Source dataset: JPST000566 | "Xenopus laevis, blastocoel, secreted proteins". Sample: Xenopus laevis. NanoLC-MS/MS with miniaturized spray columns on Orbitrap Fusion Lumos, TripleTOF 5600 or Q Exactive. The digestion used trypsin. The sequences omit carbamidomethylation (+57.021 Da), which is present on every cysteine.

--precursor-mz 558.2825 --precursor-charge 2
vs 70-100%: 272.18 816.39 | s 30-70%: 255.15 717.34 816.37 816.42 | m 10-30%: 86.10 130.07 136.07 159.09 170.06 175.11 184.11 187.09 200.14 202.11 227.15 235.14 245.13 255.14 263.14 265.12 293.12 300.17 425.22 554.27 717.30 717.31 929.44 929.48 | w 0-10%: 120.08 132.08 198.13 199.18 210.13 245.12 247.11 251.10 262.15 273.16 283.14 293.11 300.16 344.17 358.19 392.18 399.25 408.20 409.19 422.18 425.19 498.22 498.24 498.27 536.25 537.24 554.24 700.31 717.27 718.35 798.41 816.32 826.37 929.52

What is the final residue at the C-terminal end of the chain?
Arginine, written R.

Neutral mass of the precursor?
(m/z − 1.00728) × 2 = 1114.550 Da.

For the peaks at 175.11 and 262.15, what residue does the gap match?
The gap equals 87.04 and corresponds to serine (S), which has a residue mass of 87.03.

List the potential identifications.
{"WIVYEYSR": "near certain, 99%"}

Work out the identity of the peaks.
{"175.11": "y1", "262.15": "y2", "425.22": "y3", "554.27": "y4", "717.31": "y5", "816.39": "y6", "929.48": "y7", "300.17": "b2", "399.25": "b3", "245.13": "y2-NH3", "408.20": "y3-NH3", "536.25": "y4-H2O", "537.24": "y4-NH3", "700.31": "y5-NH3", "798.41": "y6-H2O", "159.09": "a1", "272.18": "a2", "235.14": "internal VY-CO", "251.10": "internal YS", "263.14": "internal VY", "86.10": "L/I immonium", "136.07": "Y immonium"}

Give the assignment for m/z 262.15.
At m/z 262.15: y2, corresponding to the last 2 residues (SR), charge 1+.

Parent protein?
Afamin (LOC108711114, A0A8J1N0E0), residues 359 to 366 (other genes whose proteins hold it: 1).

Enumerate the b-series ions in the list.
b2 and b3.